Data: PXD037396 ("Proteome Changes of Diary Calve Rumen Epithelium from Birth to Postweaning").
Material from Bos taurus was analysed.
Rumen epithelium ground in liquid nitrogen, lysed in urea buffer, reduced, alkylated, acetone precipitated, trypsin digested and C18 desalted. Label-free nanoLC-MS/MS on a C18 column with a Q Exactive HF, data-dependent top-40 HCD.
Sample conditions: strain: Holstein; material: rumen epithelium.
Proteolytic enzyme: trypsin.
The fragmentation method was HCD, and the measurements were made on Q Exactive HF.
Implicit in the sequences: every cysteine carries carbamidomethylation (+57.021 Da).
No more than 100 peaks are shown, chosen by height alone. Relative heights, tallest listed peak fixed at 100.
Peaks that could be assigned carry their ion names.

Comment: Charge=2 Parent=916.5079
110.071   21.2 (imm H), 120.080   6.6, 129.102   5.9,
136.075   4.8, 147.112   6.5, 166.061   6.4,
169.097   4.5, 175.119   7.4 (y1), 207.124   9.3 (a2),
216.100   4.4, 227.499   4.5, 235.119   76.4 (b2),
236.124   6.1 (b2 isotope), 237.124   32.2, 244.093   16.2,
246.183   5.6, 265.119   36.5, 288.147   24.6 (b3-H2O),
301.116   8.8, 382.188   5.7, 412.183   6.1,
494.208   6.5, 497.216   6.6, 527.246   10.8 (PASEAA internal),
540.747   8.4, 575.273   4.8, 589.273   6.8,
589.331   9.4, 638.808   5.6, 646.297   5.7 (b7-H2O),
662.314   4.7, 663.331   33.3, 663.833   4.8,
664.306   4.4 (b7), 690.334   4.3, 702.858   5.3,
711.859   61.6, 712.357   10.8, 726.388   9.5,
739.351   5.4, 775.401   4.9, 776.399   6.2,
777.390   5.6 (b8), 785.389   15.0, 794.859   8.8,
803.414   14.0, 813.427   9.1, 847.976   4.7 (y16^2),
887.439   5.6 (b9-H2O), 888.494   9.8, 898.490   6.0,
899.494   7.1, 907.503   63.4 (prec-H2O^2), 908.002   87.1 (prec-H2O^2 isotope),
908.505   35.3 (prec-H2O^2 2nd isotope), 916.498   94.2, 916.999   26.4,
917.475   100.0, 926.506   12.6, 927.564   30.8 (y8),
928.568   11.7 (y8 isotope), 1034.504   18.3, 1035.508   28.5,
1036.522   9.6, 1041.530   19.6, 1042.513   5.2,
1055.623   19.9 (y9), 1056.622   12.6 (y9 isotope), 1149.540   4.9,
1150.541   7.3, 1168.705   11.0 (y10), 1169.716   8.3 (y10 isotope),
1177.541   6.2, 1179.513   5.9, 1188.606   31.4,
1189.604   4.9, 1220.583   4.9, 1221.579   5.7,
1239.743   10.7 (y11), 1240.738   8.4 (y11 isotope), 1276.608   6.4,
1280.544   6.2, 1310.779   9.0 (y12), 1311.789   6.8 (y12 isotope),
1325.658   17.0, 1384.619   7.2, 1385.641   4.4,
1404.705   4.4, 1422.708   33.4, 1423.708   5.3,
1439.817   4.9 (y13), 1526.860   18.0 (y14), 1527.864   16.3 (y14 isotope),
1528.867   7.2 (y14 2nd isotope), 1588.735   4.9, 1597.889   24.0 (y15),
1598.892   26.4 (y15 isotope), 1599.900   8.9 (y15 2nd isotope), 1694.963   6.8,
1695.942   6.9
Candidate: HPASEAAIQPLTQVTLR (firm)
Modified residues: none | Elemental formula: C80H134N24O25 | Monoisotopic mass: 1830.9952 Da | Error: +3.3 ppm | Explained intensity: 40% | Cleavages seen: 10 of 16 | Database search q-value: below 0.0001 | Source protein: Inactive tyrosine-protein kinase 7 (PTK7, A0AAA9SE56) | Measured neutral mass: 1831.001 Da | Order taken from the database: P10-L16